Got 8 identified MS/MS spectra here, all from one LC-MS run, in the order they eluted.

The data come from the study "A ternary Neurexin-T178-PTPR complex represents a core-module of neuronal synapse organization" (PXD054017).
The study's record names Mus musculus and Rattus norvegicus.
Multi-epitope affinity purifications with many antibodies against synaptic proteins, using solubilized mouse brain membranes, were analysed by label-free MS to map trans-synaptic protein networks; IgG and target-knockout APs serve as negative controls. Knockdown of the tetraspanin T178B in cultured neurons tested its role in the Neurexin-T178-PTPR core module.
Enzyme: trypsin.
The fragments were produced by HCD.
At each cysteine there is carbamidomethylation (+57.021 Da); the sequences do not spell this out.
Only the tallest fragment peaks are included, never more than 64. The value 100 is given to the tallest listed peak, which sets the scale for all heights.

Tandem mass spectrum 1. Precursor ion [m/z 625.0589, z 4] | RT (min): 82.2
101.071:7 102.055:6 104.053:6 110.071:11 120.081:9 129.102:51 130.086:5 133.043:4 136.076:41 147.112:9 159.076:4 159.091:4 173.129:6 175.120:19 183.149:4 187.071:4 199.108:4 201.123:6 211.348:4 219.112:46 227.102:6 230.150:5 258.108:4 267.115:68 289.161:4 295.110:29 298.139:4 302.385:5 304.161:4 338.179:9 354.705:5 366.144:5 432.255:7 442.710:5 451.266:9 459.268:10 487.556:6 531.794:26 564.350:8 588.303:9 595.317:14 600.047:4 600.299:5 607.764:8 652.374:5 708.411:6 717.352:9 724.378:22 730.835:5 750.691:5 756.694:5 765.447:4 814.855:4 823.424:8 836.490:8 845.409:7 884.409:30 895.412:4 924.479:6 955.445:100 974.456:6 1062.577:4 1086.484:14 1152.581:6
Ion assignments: immonium E = 102.055, immonium H = 110.071, immonium Y = 136.076, immonium W = 159.091, y1 = 175.120, y4(3+) = 199.108, b2 = 230.150, y4-18(2+) = 289.161, y2 = 304.161, y5(2+) = 354.705, y3 = 432.255, b12(3+) = 487.556, y4 = 595.317, y5 = 708.411, b12(2+) = 730.835, y18(3+) = 756.694, y6 = 823.424, b15(2+) = 895.412, y7 = 924.479, y9 = 1152.581
Best hit: TKENSPHWEHVDLTDIYKER
Confidence in the match: 0.99
Bond coverage: 10 of 19
Likely co-fragmented peptide: YMACCLLYR, charge 2, m/z 625.28; its peaks: b2 = 295.110, y2 = 338.179, b3 = 366.144, y3 = 451.266, y4 = 564.350, y5 = 724.378, y6 = 884.409, y7 = 955.445, y8 = 1086.484

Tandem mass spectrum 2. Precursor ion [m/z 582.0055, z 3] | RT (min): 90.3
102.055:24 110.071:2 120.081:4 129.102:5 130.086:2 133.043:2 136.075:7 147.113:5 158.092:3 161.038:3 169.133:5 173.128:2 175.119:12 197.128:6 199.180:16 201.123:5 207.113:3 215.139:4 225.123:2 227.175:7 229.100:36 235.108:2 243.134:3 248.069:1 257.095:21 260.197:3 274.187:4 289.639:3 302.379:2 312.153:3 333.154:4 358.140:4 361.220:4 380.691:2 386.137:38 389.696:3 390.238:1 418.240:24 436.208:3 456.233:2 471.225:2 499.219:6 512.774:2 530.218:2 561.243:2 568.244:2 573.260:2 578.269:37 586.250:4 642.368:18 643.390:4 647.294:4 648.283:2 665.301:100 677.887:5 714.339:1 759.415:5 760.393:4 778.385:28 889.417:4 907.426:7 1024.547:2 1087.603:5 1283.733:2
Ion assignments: immonium E = 102.055, y1-18 = 129.102, y1-17 = 130.086, immonium Y = 136.075, y1 = 147.113, a2 = 199.180, b2 = 227.175, y2 = 260.197, b3 = 390.238, y12(2+) = 642.368, y13(2+) = 677.887, y14(2+) = 759.415, y10 = 1087.603, y12 = 1283.733
Best hit: ILYAPVGSEADRVILK
Confidence in the match: 0.90
Bond coverage: 6 of 15
Protein match: ATP-binding cassette sub-family A member 2 (Abca2, P41234)
Location: 459-474

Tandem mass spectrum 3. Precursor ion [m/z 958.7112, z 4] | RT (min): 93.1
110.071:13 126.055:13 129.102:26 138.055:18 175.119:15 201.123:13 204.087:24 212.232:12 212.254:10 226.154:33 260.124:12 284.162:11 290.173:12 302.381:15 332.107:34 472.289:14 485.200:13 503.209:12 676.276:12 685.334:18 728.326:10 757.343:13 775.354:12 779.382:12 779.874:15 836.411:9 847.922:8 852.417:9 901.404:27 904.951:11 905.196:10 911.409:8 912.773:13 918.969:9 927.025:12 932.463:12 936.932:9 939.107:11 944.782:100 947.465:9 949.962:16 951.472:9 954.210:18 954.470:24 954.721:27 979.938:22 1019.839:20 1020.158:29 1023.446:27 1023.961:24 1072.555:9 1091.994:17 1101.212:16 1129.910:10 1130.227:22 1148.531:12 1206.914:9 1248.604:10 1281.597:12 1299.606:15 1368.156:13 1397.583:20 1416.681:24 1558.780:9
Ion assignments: immonium H = 110.071, y1 = 175.119, int(LS) = 201.123, int(PK) = 226.154, y4(2+) = 290.173, b3 = 332.107, b7 = 676.276, y12(2+) = 685.334, y19(3+) = 728.326, b8-18 = 757.343, b8 = 775.354, y7 = 852.417, y16(2+) = 911.409, y26(3+) = 944.782, precursor-18(4+) = 954.210, precursor-17(4+) = 954.470, precursor-17(4+) M+1 = 954.721, y17(2+) = 979.938, y28(3+) = 1019.839, y28(3+) M+1 = 1020.158, y18(2+) = 1023.446, y18(2+) M+1 = 1023.961, y19(2+) = 1091.994, y32(3+) = 1129.910, y32(3+) M+1 = 1130.227, y20(2+) = 1148.531, y22(2+) = 1248.604, y25(2+) = 1368.156, y26(2+) = 1416.681
Best hit: SEDLSSGVPKPPAASILHSHSYSDEFGPSGTDFTRR
Confidence in the match: 0.90
Bond coverage: 16 of 35
Protein match: Ras/Rap GTPase-activating protein SynGAP (Syngap1, F6SEU4)
Location: 985-1020

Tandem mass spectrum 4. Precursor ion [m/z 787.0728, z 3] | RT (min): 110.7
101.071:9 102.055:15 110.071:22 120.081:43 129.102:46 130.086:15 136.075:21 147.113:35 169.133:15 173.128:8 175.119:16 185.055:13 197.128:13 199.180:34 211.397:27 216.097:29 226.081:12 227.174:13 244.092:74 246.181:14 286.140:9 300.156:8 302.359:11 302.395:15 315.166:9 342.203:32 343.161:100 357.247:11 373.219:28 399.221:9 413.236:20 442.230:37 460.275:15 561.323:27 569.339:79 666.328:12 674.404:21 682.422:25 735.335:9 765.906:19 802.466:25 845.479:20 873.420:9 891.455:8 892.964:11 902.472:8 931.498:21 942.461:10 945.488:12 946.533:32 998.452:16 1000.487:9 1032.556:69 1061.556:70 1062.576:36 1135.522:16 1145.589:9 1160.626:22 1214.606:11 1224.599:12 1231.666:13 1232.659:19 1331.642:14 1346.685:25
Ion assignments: immonium Q = 101.071, immonium E = 102.055, y1-18 = 129.102, y1-17 = 130.086, y1 = 147.113, y3(2+) = 173.128, a2 = 216.097, b2-18 = 226.081, b2 = 244.092, y2 = 246.181, a3 = 315.166, b3 = 343.161, b4 = 442.230, y4 = 460.275, y5 = 561.323, y6 = 674.404, y7 = 802.466, y9 = 1032.556
Best hit: NEVVITENNNSITEQITDVVK
Confidence in the match: 0.99
Bond coverage: 11 of 20
Likely co-fragmented peptide: LLDAVDTYIPVPTR, charge 2, m/z 786.94; its peaks: y1 = 175.119, b2 = 227.174, b3 = 342.203, y3 = 373.219, b4 = 413.236, y5 = 569.339, y6 = 682.422, y7 = 845.479, b8 = 891.455, y8 = 946.533, y9 = 1061.556, y10 = 1160.626, y11 = 1231.666, y12 = 1346.685

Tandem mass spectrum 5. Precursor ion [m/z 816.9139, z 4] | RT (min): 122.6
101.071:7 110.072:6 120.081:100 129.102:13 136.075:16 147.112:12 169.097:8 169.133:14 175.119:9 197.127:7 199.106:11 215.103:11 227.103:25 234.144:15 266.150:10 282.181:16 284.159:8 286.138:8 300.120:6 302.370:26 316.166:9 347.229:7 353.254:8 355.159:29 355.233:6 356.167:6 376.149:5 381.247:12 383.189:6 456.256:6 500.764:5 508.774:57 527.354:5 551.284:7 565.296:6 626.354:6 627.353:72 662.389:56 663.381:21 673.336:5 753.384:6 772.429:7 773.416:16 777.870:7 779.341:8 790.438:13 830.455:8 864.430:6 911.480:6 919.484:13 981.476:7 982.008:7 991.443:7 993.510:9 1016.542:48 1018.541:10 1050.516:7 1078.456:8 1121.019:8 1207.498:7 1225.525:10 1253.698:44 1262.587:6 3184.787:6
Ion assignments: immonium Q = 101.071, immonium H = 110.072, immonium F = 120.081, y1-18 = 129.102, y1 = 147.112, int(AP) = 169.097, int(PV-28) = 169.133, int(PV) = 197.127, int(PE-28) = 199.106, b2 = 215.103, int(PE) = 227.103, y2 = 234.144, int(PVS-18) = 266.150, int(PVS) = 284.159, b3 = 286.138, int(PDS) = 300.120, int(PAF) = 316.166, y3 = 347.229, int(PEQ) = 355.159, int(PEQ) M+1 = 356.167, b4 = 383.189, y9(2+) = 508.774, b6-18 = 551.284, y6 = 662.389, y6 M+1 = 663.381, b15(2+) = 753.384, y7-18 = 772.429, y7-17 = 773.416, y7 = 790.438, b10 = 911.480, y8 = 919.484, y9 = 1016.542, y20(2+) = 1121.019
Best hit: VDAPVSLATGIPCSHPSIPDSFPEQPAFLSK
Confidence in the match: 0.90
Bond coverage: 13 of 30
Protein match: Reticulon-3 (Rtn3, Q9ES97)
Location: 141-171

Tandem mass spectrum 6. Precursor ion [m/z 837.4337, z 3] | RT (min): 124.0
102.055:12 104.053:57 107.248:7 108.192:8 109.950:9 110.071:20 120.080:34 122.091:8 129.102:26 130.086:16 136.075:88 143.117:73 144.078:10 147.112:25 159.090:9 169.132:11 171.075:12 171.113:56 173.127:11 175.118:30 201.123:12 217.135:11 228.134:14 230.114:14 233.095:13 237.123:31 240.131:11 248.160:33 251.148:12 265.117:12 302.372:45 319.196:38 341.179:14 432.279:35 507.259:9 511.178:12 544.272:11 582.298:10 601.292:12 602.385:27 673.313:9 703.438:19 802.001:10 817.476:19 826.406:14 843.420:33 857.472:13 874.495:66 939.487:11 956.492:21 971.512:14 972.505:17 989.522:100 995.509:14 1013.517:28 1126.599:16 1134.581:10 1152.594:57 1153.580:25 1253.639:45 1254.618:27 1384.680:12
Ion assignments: immonium E = 102.055, immonium M = 104.053, y1-18 = 129.102, y1-17 = 130.086, immonium Y = 136.075, a2 = 143.117, y1 = 147.112, b2 = 171.113, int(NL) = 228.134, int(TQ) = 230.114, int(MT) = 233.095, int(TY-28) = 237.123, b3-18 = 240.131, y2 = 248.160, int(TY) = 265.117, y3 = 319.196, b4-18 = 341.179, y4 = 432.279, int(MTYD) = 511.178, b6 = 601.292, y6 = 602.385, y7 = 703.438, y8 = 817.476, b8 = 843.420, y9-17 = 857.472, y9 = 874.495, b9-17 = 939.487, b9 = 956.492, y10-18 = 971.512, y10-17 = 972.505, y10 = 989.522, b10-18 = 995.509, b10 = 1013.517, b11 = 1126.599, y11-18 = 1134.581, y11 = 1152.594, y11 M+1 = 1153.580, y12 = 1253.639, y13 = 1384.680
Best hit: AVSTQNLELGLMTYDGNTGLLATK
Confidence in the match: 0.99
Bond coverage: 17 of 23

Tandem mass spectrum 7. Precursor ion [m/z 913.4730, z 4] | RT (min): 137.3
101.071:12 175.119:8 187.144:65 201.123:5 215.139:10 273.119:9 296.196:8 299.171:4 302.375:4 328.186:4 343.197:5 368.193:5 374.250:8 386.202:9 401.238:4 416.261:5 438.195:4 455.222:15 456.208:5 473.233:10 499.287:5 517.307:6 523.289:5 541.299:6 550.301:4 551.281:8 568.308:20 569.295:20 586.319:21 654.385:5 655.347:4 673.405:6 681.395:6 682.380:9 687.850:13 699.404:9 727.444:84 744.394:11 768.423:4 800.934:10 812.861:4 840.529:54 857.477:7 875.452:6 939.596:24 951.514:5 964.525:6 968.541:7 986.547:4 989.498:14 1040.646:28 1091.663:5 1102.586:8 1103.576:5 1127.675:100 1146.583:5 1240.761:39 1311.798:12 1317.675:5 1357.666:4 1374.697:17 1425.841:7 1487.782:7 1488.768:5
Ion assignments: immonium Q = 101.071, y1 = 175.119, a2 = 187.144, b2 = 215.139, int(GNT) = 273.119, int(IDV) = 328.186, b3 = 343.197, y3 = 374.250, y7-17(2+) = 386.202, int(SKQE) = 473.233, y6 = 673.405, y13(2+) = 687.850, y14(2+) = 744.394, y15(2+) = 800.934, y16(2+) = 857.477, y8 = 875.452, y18(2+) = 964.525, y9 = 989.498, y10 = 1102.586, y10 M+1 = 1103.576, y12 = 1317.675, y13-17 = 1357.666, y13 = 1374.697, y14 = 1487.782, y14 M+1 = 1488.768
Best hit: TIQNNFFDSSKQEAIDVLLLGNTLNSDLADKAR
Confidence in the match: 0.90
Bond coverage: 14 of 32
Likely co-fragmented peptide: LSLSNAISTVLPLTQLR, charge 2, m/z 913.54; its peaks: b2 = 201.123, b4 = 401.238, y3 = 416.261, y4 = 517.307, b6 = 586.319, b7 = 699.404, y6 = 727.444, y7 = 840.529, y8 = 939.596, b10 = 986.547, y9 = 1040.646, y10 = 1127.675, y11 = 1240.761, y12 = 1311.798, y13 = 1425.841

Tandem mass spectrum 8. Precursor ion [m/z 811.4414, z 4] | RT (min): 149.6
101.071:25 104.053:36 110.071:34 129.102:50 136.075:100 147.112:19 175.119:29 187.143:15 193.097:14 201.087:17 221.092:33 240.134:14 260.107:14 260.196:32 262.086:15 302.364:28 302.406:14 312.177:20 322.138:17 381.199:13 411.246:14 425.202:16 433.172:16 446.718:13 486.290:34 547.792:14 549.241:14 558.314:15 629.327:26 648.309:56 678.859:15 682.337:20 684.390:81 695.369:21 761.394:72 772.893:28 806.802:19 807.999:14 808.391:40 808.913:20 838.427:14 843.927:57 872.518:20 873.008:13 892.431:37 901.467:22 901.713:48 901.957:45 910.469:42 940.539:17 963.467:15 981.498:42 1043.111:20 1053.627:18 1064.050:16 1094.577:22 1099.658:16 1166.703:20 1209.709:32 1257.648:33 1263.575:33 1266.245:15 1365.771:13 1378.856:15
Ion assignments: immonium Q = 101.071, immonium H = 110.071, y1-18 = 129.102, immonium Y = 136.075, y1 = 147.112, a2 = 193.097, b2 = 221.092, y2 = 260.196, b3 = 322.138, int(PTPE) = 425.202, b4-18 = 433.172, y4 = 486.290, y6 = 684.390, y21(3+) = 806.802, y14(2+) = 807.999, y15(2+) = 872.518, y15(2+) M+1 = 873.008, y8 = 940.539, y18(2+) = 1043.111, y9 = 1053.627, y19(2+) = 1099.658, y10 = 1166.703, y21(2+) = 1209.709, y22(2+) = 1266.245, y12 = 1378.856
Best hit: YGTECTLGYLDLLEHVLVILQKPTPELK
Confidence in the match: 0.99
Bond coverage: 16 of 27